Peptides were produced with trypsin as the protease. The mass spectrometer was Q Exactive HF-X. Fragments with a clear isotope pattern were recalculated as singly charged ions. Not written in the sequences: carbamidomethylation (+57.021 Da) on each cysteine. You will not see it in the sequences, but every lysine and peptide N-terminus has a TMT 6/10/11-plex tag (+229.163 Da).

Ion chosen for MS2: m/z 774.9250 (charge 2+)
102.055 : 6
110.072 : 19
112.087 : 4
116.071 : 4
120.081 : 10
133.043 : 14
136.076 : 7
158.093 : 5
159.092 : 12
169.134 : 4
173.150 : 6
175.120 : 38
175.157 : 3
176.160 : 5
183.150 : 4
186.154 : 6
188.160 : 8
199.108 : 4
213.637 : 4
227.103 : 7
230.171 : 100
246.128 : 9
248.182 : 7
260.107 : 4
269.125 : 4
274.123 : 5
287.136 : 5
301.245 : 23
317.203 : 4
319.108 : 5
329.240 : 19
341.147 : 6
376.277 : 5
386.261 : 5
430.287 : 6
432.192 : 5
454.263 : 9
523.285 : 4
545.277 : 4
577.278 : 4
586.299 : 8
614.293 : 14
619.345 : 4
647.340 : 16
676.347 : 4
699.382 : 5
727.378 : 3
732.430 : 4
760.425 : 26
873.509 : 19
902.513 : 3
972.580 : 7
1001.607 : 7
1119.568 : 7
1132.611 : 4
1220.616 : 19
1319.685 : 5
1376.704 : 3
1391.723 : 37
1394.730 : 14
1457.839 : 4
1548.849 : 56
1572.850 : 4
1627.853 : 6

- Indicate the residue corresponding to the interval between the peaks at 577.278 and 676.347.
  A residue mass of 99.068, that of valine (V), matches the observed gap of 99.069.

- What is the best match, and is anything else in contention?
  VTGCLIVCIER (0.99)

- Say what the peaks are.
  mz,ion
175.120,y1 +R
577.278,y4 +CIE
676.347,y5 +V
902.513,y7 +LI
1119.568,y9 +GC
1220.616,y10 +T
329.240,b1 +V
430.287,b2 +T
647.340,b4 +GC
760.425,b5 +L
873.509,b6 +I
972.580,b7 +V
1132.611,b8 +C
158.093,y1-NH3
287.136,y2-NH3
301.245,a1
619.345,a4
732.430,a5
1548.849,parent
319.108,TGC internal
432.192,TGCL internal
102.055,imm(E)
112.087,imm(R-NH3)
133.043,imm(C(cam))
230.171,whole tag

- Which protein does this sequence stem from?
  H/ACA ribonucleoprotein complex subunit DKC1 (DKC1, O60832), residues 128 to 138.

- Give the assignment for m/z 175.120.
  m/z: 175.120 | Ion: y1 | Description: the last residue (R), charge 1+

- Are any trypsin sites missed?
  No missed sites.

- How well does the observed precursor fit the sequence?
  The error is -0.8 ppm relative to the theoretical m/z of 774.9256.